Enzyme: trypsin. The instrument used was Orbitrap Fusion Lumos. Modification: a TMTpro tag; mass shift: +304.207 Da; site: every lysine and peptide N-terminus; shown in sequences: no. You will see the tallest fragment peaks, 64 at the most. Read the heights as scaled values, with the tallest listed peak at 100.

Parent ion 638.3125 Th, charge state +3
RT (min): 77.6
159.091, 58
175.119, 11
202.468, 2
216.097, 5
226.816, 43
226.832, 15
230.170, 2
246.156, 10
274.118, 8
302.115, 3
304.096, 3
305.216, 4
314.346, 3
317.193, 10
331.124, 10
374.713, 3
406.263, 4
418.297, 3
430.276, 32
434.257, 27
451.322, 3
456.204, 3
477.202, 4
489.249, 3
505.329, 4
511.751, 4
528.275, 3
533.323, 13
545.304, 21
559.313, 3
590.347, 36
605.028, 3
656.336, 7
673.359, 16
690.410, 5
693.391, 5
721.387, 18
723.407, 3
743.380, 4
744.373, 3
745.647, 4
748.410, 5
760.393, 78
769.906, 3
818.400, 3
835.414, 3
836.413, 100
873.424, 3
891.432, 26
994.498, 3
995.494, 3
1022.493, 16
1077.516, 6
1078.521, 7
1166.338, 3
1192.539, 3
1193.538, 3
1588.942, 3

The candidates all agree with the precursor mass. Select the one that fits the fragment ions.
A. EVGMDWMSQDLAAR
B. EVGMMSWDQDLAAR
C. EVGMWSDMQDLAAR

Chosen: A (EVGMDWMSQDLAAR).

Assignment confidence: firm
Identified fragments: y1 at 175.119, y2 at 246.156, y3 at 317.193, y4 at 430.276, y5 at 545.304, y6 at 673.359, y7 at 760.393, y8 at 891.432, y9 at 1077.516, y10 at 1192.539, b1 at 434.257, b2 at 533.323, b3 at 590.347, b4 at 721.387, b5 at 836.413, b6 at 1022.493, y5-NH3 at 528.275, y6-NH3 at 656.336, y8-H2O at 873.424, b5-H2O at 818.400, a1 at 406.263, a2 at 505.329, a4 at 693.391, a6 at 994.498, int. SQ at 216.097, int. DW-CO at 274.118, int. DW at 302.115, int. GMD at 304.096, int. SQD at 331.124, imm W at 159.091, intact tag at 305.216, a6 13C at 995.494, y9 13C at 1078.521, y10 13C at 1193.538